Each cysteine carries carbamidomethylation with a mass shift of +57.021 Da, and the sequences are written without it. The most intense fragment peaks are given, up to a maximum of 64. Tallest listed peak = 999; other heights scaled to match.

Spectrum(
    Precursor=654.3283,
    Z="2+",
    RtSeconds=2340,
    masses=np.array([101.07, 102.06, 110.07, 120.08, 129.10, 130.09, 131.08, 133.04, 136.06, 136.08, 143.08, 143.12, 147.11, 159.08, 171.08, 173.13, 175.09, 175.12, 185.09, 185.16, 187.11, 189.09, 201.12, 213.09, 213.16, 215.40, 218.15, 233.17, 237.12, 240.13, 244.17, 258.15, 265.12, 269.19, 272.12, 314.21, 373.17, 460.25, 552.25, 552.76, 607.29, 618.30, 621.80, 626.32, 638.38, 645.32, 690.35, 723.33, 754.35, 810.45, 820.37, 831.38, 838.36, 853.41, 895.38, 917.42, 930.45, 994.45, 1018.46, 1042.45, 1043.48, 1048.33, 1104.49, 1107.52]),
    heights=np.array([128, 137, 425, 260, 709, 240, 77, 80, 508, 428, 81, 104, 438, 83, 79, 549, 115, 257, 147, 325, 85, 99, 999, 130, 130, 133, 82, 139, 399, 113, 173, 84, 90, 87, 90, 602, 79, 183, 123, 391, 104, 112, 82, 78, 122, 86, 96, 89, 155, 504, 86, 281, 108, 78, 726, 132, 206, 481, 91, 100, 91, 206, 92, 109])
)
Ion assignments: 147.11 is y1+, 723.33 is y6+, 838.36 is y7+, 895.38 is y8+, 994.45 is y9+, 201.12 is b2+, 314.21 is b3+, 129.10 is y1-H2O+, 130.09 is y1-NH3+, 258.15 is y2-NH3+, 831.38 is y8-CH4SO+, 930.45 is y9-CH4SO+, 173.13 is a2+, 645.32 is prec-H2O++, 272.12 is internal VGD, 373.17 is internal VGDT, 101.07 is imm Q, 102.06 is imm E
Best match: SLIVGDTEM[Oxidation]AQK (confidence 99%)
Modified residues: oxidation on M9
Error: -1.4 ppm
Matched intensity: 44%
Cleavages seen: 6 of 11
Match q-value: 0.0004
Order taken from the database: S1-L2, T7-Q11

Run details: Protease used: trypsin. Fragmentation was carried out by HCD, with Q Exactive HF-X as the instrument.